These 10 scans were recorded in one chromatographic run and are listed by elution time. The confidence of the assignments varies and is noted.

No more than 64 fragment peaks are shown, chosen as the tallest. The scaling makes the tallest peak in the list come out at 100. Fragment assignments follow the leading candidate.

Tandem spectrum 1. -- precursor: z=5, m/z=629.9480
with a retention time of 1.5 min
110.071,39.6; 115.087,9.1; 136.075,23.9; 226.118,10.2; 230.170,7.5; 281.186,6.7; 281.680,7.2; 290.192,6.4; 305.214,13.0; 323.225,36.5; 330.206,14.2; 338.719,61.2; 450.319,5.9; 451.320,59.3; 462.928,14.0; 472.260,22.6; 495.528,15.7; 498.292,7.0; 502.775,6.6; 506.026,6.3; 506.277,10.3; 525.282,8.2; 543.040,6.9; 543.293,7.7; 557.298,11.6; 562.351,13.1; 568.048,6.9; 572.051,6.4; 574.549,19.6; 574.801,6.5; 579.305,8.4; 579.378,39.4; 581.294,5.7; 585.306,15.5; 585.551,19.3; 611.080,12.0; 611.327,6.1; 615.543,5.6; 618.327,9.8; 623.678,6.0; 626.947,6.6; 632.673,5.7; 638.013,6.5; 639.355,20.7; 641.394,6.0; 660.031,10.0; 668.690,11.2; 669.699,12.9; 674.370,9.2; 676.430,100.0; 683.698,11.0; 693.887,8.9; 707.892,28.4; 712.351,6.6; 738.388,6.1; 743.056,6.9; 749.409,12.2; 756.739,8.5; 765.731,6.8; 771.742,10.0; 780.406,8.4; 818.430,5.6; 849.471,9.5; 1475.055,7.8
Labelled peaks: 110.07 immonium H, 136.08 immonium Y, 226.12 int PQ, 281.68 y2-NH3²⁺, 290.19 y2²⁺, 305.21 tag ion, 330.21 y3-NH3²⁺, 338.72 y3²⁺, 451.32 y1, 472.26 b8³⁺, 562.35 y2-NH3, 579.38 y2, 639.36 b7²⁺, 676.43 y3, 707.89 b8²⁺, 756.74 b16³⁺
Proposed sequence: [TMTpro]-GSGK[TMTpro]DSHHPARTAHYGSLPQK[TMTpro] at M+2 [leaning]

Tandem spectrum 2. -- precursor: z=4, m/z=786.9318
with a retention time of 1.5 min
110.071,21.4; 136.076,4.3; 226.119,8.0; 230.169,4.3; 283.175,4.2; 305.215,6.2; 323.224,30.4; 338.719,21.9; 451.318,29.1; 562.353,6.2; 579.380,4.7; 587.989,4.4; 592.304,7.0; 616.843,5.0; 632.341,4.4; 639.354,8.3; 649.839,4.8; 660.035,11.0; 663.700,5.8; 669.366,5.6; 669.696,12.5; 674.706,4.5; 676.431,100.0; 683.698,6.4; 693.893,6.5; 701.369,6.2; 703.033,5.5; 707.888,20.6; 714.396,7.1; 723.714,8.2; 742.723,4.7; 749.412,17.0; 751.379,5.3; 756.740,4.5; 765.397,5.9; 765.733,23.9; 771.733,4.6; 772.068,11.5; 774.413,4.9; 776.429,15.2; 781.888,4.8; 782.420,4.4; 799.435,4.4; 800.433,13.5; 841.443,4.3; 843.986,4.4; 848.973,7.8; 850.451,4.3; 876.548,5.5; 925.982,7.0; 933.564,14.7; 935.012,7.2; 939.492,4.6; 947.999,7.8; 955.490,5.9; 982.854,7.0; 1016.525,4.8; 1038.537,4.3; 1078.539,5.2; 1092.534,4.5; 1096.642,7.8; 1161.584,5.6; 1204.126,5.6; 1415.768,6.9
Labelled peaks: 110.07 immonium H, 136.08 immonium Y, 226.12 int PQ, 305.22 tag ion, 338.72 y3²⁺, 451.32 y1, 562.35 y2-NH3, 579.38 y2, 639.35 b7²⁺, 676.43 y3, 683.70 b14³⁺, 707.89 b8²⁺, 782.42 prec-H2O⁴⁺, 876.55 y5, 925.98 y14-NH3²⁺, 933.56 y6, 948.00 b13-NH3²⁺, 1016.53 b14-NH3²⁺, 1096.64 y7
Proposed sequence: [TMTpro]-GSGK[TMTpro]DSHHPAR[Deamidated]TAHYGSLPQK[TMTpro] [doubtful]

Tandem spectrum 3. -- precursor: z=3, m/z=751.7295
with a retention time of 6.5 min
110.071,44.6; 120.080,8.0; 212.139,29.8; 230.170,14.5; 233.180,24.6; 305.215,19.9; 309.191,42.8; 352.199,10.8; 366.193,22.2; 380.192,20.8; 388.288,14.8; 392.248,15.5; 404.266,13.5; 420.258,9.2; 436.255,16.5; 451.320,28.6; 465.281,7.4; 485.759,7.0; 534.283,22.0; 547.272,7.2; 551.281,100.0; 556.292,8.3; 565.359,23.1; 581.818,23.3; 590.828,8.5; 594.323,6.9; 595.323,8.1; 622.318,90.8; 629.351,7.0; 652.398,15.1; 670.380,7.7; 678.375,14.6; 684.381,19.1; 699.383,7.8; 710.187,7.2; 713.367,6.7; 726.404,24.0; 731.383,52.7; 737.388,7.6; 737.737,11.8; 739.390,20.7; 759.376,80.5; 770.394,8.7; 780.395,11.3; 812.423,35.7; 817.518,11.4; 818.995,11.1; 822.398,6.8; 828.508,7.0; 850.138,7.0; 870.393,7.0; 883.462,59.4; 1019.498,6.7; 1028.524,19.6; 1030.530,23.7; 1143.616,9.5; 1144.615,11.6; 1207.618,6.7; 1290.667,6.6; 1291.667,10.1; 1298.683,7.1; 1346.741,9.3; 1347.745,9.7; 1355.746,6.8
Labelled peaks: 110.07 immonium H, 120.08 immonium F, 305.22 tag ion, 352.20 int PPR[Deamidated], 380.19 b4²⁺, 436.26 b1, 451.32 y1, 465.28 int PPR[Deamidated]L, 547.27 b7-NH3²⁺, 551.28 b2, 565.36 y2, 594.32 a3, 622.32 b3, 652.40 y3, 699.38 y9²⁺, 731.38 a4, 739.39 y10-NH3²⁺, 759.38 b4, 812.42 y4, 883.46 y5, 1030.53 y6, 1143.62 y7, 1144.62 y7 iso1
Proposed sequence: [TMTpro]-MDAHPPR[Deamidated]LFAC[Carbamidomethyl]SNK[TMTpro] [fairly confident]
Modifications: a TMTpro tag on the N-terminus, citrullination on R7, carbamidomethylation on C11 and a TMTpro tag on K14
Formula: C86[13C]14H159N23[15N]4O27S2
Matched intensity: 57%
Backbone bonds with an ion: 12 of 13

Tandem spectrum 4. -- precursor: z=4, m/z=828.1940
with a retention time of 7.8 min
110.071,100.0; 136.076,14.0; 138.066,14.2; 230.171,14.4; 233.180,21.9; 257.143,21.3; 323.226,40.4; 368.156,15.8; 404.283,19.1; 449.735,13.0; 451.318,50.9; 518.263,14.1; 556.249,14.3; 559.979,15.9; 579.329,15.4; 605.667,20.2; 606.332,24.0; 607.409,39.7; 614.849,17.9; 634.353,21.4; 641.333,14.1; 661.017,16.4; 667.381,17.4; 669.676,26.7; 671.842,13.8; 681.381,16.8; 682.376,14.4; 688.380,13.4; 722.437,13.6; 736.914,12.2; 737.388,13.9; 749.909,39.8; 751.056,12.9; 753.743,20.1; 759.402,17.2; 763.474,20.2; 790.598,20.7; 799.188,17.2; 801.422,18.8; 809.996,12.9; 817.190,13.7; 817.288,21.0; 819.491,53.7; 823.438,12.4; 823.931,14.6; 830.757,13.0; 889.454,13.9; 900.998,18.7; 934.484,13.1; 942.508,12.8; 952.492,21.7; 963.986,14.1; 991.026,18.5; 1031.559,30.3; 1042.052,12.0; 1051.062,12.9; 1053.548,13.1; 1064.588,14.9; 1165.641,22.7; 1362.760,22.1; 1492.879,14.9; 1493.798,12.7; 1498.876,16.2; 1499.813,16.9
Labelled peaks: 110.07 immonium H, 136.08 immonium Y, 368.16 int EHT, 451.32 y1, 518.26 b6-NH3²⁺, 607.41 y3, 634.35 y9-H2O²⁺, 681.38 b9²⁺, 682.38 y15³⁺, 722.44 y4, 749.91 b10²⁺, 819.49 y5, 823.44 b11²⁺, 1165.64 b7
Proposed sequence: [TMTpro]-ARPEYMLPVHFYGRVEHTPDGVK[TMTpro] at M+3 [leaning]

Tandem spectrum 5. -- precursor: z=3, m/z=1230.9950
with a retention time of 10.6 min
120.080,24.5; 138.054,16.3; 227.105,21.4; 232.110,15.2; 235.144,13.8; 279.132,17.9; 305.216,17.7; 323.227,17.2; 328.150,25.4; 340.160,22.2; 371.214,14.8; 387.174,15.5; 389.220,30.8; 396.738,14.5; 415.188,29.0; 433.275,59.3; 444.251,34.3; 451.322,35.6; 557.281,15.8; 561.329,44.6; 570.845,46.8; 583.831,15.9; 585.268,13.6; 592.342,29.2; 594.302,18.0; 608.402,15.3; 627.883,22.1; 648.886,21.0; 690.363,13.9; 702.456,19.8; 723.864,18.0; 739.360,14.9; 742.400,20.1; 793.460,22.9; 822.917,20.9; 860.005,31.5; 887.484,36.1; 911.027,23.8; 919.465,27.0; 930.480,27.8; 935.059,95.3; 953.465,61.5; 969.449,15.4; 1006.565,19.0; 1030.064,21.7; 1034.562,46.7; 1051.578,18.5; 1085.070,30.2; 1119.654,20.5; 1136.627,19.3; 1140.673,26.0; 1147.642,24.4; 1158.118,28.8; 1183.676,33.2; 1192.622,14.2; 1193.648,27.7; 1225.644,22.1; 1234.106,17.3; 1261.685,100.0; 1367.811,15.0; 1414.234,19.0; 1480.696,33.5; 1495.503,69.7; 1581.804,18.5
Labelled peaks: 120.08 immonium F, 305.22 tag ion, 328.15 int PET, 389.22 int QFI, 433.28 b1, 451.32 y1, 561.33 b2, 583.83 y7-NH3²⁺, 592.34 y7²⁺, 648.89 y8²⁺, 742.40 b4-NH3, 887.48 b5, 1006.57 a6, 1034.56 b6, 1051.58 y16²⁺, 1119.65 a7, 1147.64 b7, 1158.12 y18-NH3²⁺, 1183.68 y7, 1261.69 b8
Proposed sequence: [TMTpro]-QQPTQFINPETPGYVGFANLPN[Deamidated]QVHRK[TMTpro] at M+1 [tentative] or [TMTpro]-QQPTQFINPETPGYVGFANLPNQ[Deamidated]VHRK[TMTpro] at M+1 [doubtful]

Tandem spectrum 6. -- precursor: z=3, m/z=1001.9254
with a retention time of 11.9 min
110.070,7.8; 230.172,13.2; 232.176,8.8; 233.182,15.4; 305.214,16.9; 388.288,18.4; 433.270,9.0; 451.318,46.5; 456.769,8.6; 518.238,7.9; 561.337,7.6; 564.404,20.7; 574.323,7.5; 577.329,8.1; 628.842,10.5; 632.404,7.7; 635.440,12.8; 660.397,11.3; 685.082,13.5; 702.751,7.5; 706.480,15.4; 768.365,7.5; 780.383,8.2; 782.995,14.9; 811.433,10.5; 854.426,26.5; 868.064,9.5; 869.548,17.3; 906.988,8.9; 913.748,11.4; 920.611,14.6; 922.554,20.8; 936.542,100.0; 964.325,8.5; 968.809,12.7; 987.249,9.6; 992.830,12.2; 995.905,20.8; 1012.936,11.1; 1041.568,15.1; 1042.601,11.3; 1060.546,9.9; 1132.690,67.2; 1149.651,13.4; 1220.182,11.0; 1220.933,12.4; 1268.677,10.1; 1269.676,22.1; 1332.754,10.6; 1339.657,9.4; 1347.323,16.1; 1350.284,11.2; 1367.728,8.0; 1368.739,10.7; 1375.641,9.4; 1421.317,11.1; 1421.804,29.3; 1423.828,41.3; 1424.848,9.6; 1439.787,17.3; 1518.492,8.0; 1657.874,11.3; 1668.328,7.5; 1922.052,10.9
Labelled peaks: 110.07 immonium H, 305.21 tag ion, 433.27 b1, 451.32 y1, 456.77 b5²⁺, 561.34 b2, 564.40 y2, 632.40 a3, 635.44 y3, 660.40 b3, 706.48 y4, 783.00 y9²⁺, 868.06 y11²⁺, 920.61 y6, 936.54 b11²⁺, 995.91 prec-H2O³⁺, 1041.57 b6, 1042.60 b13²⁺, 1132.69 y8, 1149.65 b15²⁺, 1269.68 b8, 1368.74 b9, 1439.79 b10
Proposed sequence: [TMTpro]-QQVH[Oxidation]VELDVAK[TMTpro]PDLTAALK[TMTpro] [leaning]

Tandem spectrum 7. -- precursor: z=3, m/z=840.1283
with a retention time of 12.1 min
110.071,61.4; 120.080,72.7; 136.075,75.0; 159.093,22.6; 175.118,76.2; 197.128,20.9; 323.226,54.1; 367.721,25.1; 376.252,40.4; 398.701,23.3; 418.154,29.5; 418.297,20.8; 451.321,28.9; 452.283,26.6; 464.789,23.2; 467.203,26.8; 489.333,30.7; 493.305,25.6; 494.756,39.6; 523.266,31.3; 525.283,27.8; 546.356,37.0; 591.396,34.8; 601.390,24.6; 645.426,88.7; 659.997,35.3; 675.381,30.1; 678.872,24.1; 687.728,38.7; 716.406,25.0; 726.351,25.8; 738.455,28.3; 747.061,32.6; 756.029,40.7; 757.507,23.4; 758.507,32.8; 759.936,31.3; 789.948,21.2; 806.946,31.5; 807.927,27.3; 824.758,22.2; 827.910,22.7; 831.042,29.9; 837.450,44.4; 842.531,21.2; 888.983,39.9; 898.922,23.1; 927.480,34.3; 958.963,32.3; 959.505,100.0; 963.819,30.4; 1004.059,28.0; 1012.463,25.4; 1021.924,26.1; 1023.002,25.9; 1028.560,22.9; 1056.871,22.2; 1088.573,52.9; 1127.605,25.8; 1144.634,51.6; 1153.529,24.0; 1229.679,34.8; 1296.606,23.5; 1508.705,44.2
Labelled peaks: 175.12 y1, 376.25 b1, 489.33 b2, 546.36 b3, 645.43 b4, 758.51 b5, 1127.61 y11-NH3, 1144.63 y11
Proposed sequence: [TMTpro]-AIGVLTSGGDAQGMN[Deamidated]AAVRAVVR [leaning] or [TMTpro]-AIGVLTSGGDAQ[Deamidated]GMNAAVRAVVR [doubtful]

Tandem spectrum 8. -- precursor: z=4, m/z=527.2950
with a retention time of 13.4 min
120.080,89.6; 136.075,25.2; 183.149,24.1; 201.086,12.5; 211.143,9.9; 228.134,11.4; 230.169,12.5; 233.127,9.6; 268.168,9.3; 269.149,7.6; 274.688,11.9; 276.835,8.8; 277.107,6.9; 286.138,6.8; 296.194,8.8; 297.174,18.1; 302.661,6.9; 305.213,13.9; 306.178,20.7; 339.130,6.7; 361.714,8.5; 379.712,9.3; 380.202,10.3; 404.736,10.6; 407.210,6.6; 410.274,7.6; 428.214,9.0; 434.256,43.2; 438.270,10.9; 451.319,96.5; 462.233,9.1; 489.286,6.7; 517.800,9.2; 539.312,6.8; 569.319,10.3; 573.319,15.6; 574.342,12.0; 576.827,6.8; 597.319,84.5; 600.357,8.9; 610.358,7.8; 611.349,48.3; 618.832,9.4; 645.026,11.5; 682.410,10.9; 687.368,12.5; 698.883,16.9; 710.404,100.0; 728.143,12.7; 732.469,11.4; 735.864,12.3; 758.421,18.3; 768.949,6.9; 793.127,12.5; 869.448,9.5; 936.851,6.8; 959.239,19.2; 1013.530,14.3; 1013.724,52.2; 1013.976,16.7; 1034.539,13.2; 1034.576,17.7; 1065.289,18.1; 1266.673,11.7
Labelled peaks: 120.08 immonium F, 136.08 immonium Y, 183.15 int LP-CO, 201.09 int AE, 211.14 int LP, 228.13 int IGG, 305.21 tag ion, 306.18 y2²⁺, 379.71 y3²⁺, 434.26 b1, 438.27 int PIGGL, 451.32 y1, 569.32 a2, 597.32 b2, 611.35 y2, 682.41 a3, 710.40 b3, 758.42 y3, 869.45 y4-H2O, 1034.58 b7
Proposed sequence: [TMTpro]-EYLPIGGLAEFC[Carbamidomethyl]K[TMTpro] at M+1 [confident]
Modifications: a TMTpro tag on the N-terminus, carbamidomethylation on C12 and a TMTpro tag on K13
Formula: C85[13C]14H155N17[15N]4O26S
Matched intensity: 57%
Backbone bonds with an ion: 7 of 12

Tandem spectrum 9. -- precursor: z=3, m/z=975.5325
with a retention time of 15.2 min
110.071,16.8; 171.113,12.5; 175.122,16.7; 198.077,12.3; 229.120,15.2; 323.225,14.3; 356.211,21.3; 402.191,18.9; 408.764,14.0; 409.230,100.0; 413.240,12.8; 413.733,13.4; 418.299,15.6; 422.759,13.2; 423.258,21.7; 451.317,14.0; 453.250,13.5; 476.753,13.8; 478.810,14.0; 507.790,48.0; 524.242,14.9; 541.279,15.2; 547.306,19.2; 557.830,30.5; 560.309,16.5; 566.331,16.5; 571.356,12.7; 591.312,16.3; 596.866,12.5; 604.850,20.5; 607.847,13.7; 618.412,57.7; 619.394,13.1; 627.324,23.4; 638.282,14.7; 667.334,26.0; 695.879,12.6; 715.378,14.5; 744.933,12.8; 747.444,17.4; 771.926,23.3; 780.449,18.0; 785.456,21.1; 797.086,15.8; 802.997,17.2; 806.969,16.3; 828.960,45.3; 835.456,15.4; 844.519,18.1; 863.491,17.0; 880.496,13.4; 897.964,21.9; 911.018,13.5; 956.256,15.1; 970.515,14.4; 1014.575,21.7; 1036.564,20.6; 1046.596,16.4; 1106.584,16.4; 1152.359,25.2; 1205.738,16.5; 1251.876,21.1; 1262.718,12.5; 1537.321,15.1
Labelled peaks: 110.07 immonium H, 175.12 y1, 409.23 y3, 418.30 b1, 618.41 b3, 844.52 b5, 1014.58 b7-H2O, 1036.56 y10, 1262.72 b9
Proposed sequence: [TMTpro]-LISPESTVMLLEAQAATGGIIDPHR at M+1 [leaning]

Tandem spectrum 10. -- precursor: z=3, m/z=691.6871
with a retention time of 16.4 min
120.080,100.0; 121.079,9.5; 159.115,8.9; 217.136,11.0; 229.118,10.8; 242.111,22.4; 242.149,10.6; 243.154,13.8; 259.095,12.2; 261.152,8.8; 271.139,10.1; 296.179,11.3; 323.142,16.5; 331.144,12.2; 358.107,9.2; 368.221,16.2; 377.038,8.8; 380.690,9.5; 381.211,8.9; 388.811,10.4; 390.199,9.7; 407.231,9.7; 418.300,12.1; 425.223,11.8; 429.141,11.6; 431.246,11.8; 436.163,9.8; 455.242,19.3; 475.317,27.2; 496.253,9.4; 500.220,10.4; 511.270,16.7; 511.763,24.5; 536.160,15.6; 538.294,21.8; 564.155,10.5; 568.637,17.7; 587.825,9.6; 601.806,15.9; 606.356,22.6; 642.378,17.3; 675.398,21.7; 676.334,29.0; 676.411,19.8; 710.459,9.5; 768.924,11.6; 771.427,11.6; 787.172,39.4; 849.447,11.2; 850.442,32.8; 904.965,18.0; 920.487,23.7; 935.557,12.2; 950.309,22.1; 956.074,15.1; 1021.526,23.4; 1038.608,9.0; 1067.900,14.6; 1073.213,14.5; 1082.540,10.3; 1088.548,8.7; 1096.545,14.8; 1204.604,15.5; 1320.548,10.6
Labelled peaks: 120.08 immonium F, 331.14 int AMQ, 390.20 y3-NH3, 407.23 y3, 475.32 b2, 606.36 b3, 849.45 b5, 920.49 b6, 1021.53 b7
Proposed sequence: [TMTpro]-VAMQDATAQMAMLQFI [fairly confident]
Modifications: a TMTpro tag on the N-terminus
Formula: C84[13C]7H150N20[15N]2O26S3
Matched intensity: 23%
Backbone bonds with an ion: 6 of 15
Termini: one end was not made by the enzyme

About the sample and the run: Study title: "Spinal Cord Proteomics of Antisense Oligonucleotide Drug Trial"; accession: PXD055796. The sample was sourced from Homo sapiens. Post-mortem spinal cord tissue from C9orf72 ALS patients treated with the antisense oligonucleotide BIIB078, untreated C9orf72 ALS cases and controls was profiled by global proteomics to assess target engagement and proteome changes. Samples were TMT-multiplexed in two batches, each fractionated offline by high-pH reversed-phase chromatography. Sample conditions: run type: fraction series; material: spinal cord tissue; extract: high-pH reversed-phase peptide fraction; fraction: 06. Cleavage enzyme: trypsin. The instrument was Orbitrap Astral, and the fragmentation method was HCD.